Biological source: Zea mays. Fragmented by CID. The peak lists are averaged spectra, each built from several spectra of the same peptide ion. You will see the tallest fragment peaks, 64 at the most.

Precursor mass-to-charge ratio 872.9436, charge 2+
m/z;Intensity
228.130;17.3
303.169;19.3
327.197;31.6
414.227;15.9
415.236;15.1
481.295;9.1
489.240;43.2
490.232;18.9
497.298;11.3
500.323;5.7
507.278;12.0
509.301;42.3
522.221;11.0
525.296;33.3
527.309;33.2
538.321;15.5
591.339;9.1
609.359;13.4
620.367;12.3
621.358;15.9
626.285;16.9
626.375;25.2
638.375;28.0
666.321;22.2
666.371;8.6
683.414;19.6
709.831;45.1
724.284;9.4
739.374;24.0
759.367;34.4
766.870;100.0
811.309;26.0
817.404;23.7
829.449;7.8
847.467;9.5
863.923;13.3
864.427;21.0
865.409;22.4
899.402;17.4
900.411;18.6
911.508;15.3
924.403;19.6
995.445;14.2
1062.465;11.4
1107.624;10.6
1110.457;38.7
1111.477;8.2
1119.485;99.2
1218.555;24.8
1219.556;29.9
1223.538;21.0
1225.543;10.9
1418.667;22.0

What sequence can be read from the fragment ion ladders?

The precursor at m/z 872.9436, charge 2+, has a neutral mass of 1743.873 Da.

The y ladder begins at 19.018 (water plus a proton) and is read from the C-terminus:
y2 303.169: +284.151 = possibly Q + R (order not shown)
y? 489.240: +186.071 = possibly W, or A + D, or E + G (order not shown)
y? 626.285: +137.045 = H
y? 739.374: +113.089 = L/I
y? 899.402: +160.028 = possibly C + G (order not shown)
y? 1062.465: +163.063 = Y
y? 1119.485: +57.020 = G
y? 1218.555: +99.070 = V
y? 1418.667: +200.112 = possibly L/I + S, or T + V (order not shown)
What is left from the last y ion to MH+: 326.21 = an unassigned stretch

The b ions, taken from the N-terminus, build up from a proton (1.007):
b2 228.130: +227.123 = possibly A + R, or L/I + N, or Q + V (order not shown)
b3 327.197: +99.067 = V
b4 414.227: +87.030 = S
b5 527.309: +113.082 = L/I
b6 626.375: +99.066 = V

From these steps alone: (227.123 Da)VSLVGY(160.028 Da)LH(186.071 Da)(284.151 Da). Read L as L or I.

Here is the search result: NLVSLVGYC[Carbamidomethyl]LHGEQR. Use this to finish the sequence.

227.123 = NL (calculated 227.127)
160.028 = C[Carbamidomethyl] (calculated 160.031)
186.071 = GE (calculated 186.064)
284.151 = QR (calculated 284.160)
The peptide's calculated mass is 1743.873 Da.

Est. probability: 0.99
Peak annotations: [(228.13, "b2"), (303.17, "y2"), (327.20, "b3"), (414.23, "b4"), (489.24, "y4"), (509.30, "b5-H2O"), (527.31, "b5"), (609.36, "b6-NH3"), (626.29, "y5"), (626.38, "b6"), (666.32, "y11(2+)"), (666.37, "b7-NH3"), (709.83, "y12(2+)"), (739.37, "y6"), (759.37, "y13(2+)"), (829.45, "b8-NH3"), (863.92, "precursor-H2O(2+)"), (864.43, "precursor-NH3(2+)"), (899.40, "y7"), (900.41, "y7 13C"), (1062.47, "y8"), (1119.49, "y9"), (1218.56, "y10"), (1219.56, "y10 13C"), (1418.67, "y12")]